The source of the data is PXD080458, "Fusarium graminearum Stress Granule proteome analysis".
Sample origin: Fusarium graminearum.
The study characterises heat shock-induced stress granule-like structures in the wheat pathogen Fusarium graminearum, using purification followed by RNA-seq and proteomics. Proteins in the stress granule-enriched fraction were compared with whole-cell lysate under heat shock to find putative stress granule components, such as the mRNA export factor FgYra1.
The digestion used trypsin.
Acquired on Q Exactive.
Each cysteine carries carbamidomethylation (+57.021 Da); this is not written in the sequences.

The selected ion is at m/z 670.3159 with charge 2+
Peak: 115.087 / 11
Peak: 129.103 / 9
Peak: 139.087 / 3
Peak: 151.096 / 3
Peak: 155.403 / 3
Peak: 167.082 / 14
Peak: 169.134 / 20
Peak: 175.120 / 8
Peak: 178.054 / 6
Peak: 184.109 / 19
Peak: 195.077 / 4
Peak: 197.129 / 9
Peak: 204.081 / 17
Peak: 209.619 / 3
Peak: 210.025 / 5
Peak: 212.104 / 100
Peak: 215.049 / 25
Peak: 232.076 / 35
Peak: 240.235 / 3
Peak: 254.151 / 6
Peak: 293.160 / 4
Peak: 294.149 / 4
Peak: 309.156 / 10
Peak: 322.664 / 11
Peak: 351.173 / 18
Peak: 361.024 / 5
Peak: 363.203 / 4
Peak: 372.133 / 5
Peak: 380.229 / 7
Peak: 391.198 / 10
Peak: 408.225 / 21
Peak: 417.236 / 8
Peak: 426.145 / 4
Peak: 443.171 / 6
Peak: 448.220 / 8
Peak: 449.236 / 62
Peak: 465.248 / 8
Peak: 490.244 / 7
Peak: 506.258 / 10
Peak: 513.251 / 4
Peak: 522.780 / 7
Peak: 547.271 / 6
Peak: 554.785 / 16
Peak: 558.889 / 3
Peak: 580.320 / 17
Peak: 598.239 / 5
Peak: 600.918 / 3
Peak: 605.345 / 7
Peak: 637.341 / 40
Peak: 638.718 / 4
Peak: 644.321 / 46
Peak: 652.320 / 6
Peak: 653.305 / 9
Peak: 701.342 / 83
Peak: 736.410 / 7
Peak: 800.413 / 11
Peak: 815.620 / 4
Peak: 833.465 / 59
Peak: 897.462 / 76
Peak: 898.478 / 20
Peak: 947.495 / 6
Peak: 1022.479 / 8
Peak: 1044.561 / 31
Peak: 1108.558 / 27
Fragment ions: {"int. PN": 212.104, "y7": 701.342, "y9": 897.462, "y9++": 449.236, "y9-CH4SO": 833.465, "y6": 644.321, "y7-CH4SO": 637.341, "b2": 232.076, "y11-CH4SO": 1044.561, "y11": 1108.558, "int. PNPV": 408.225, "int. PV-CO": 169.134, "int. PN-CO": 184.109, "y7++": 351.173, "a2": 204.081, "y6-CH4SO": 580.320, "y11++": 554.785, "y6++": 322.664, "y8": 800.413, "int. PNP": 309.156, "y10++": 506.258, "int. PV": 197.129, "int. PNPVG": 465.248, "y9-CH4SO++": 417.236, "y8-CH4SO": 736.410, "y4": 490.244, "y5": 547.271, "int. PVG": 254.151, "b4": 443.171, "int. CPN": 372.133, "b4-NH3": 426.145}
Best hit: ACPNPVGPGPM[+15.9949]GR[+14.0157]
Estimated probability: 50%